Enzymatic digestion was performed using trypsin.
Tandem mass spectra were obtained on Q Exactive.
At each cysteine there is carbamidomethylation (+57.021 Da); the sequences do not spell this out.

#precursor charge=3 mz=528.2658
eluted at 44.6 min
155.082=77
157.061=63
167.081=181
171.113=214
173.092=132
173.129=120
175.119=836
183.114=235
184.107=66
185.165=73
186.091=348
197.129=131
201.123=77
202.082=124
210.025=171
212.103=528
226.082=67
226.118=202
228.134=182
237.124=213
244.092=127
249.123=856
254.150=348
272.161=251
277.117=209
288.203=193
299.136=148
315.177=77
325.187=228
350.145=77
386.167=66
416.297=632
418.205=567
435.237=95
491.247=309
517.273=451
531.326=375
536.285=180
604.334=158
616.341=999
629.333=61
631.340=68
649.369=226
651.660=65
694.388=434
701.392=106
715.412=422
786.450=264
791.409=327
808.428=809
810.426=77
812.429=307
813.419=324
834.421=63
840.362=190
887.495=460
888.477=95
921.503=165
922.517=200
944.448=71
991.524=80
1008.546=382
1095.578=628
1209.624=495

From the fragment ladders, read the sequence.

For precursor m/z 528.2658 and charge 3+: neutral mass 1581.776 Da.

y series | from C-terminus | start H2O + H+ (19.018):
y1 175.119: +156.101 = R
y2 288.203: +113.084 = L/I
y3 416.297: +128.094 = K
y4 531.326: +115.029 = D
y5 694.388: +163.062 = Y
y6 808.428: +114.040 = N
y8 1008.546: +200.118 = a gap consistent with L/I + S, or T + V
y9 1095.578: +87.032 = S
y10 1209.624: +114.046 = N
Spacing between the final y ion and MH+: 373.16 = a stretch that the mass alone does not identify

These singly charged ions give only part of the sequence: (373.16 Da)NS(200.118 Da)NYDKLR. Each L may be isoleucine.

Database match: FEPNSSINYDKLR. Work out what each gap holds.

FEP weighs 373.164, for the gap of 373.16.
SI weighs 200.116, for the gap of 200.118.
Peptide mass: 1581.779 Da (calculated).

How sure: 99%
Annotated peaks: [(175.119, "y1"), (249.123, "a2"), (277.117, "b2"), (288.203, "y2"), (299.136, "int. PNS"), (386.167, "int. PNSS"), (416.297, "y3"), (531.326, "y4"), (694.388, "y5"), (791.409, "y6-NH3"), (808.428, "y6"), (991.524, "y8-NH3"), (1008.546, "y8"), (1095.578, "y9"), (1209.624, "y10")]